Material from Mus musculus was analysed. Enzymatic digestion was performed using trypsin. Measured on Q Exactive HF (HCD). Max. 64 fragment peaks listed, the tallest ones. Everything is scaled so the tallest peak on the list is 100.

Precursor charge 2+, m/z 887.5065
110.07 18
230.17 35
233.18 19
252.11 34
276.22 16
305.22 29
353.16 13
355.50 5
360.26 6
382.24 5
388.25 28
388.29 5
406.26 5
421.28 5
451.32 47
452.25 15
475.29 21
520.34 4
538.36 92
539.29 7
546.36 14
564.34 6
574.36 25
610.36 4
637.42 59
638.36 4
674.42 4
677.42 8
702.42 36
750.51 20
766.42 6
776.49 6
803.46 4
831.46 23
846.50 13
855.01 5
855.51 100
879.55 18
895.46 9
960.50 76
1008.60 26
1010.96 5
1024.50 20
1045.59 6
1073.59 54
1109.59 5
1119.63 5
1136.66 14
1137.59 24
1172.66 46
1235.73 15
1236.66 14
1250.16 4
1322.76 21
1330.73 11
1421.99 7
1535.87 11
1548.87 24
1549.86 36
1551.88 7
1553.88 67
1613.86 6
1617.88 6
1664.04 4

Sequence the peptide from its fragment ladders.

Since the precursor at m/z 887.5065 has charge 2+, its neutral mass is 1772.998 Da.

y ladder, starting at 19.018 for water plus a proton, read from the C-terminus:
y1 451.32: +432.30 = K(+304.21)
y2 538.36: +87.04 = S
y3 637.42: +99.06 = V
y4 750.51: +113.09 = L/I
y5 879.55: +129.04 = E
y6 1008.60: +129.05 = E
y7 1136.66: +128.06 = Q
y8 1235.73: +99.07 = V
y9 1322.76: +87.03 = S
From the end of the y ladder to the whole peptide (MH+): 451.25 = M(+15.99) with the terminal +304.21

b ions: N-terminus first, starting mass one proton (1.007):
b1 452.25: +451.24 = M(+15.99) with the terminal +304.21
b2 539.29: +87.04 = S
b3 638.36: +99.07 = V
b4 766.42: +128.06 = Q
b5 895.46: +129.04 = E
b6 1024.50: +129.04 = E
b7 1137.59: +113.09 = L/I
b8 1236.66: +99.07 = V
End of the b ladder to MH+ - H2O: 519.34 = a gap that fits K(+304.21) + S (order open)

The peptide that matches is [TMTpro]-M[Oxidation]SVQEEIVSK[TMTpro], with a calculated mass of 1772.984 Da. The masses do not tell L from I, so that choice is not read from the ladders.

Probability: 99%
Interpreted peaks: 451.32 = y1; 538.36 = y2; 637.42 = y3; 750.51 = y4; 879.55 = y5; 1008.60 = y6; 1136.66 = y7; 1235.73 = y8; 1322.76 = y9; 452.25 = b1; 539.29 = b2; 638.36 = b3; 766.42 = b4; 895.46 = b5; 1024.50 = b6; 1137.59 = b7; 1236.66 = b8; 520.34 = y2-H2O; 1119.63 = y7-NH3; 475.29 = b2-CH4SO; 574.36 = b3-CH4SO; 702.42 = b4-CH4SO; 831.46 = b5-CH4SO; 960.50 = b6-CH4SO; 1073.59 = b7-CH4SO; 1172.66 = b8-CH4SO; 610.36 = a3; 1109.59 = a7; 855.51 = p-CH4SO 2+; 305.22 = cleaved tag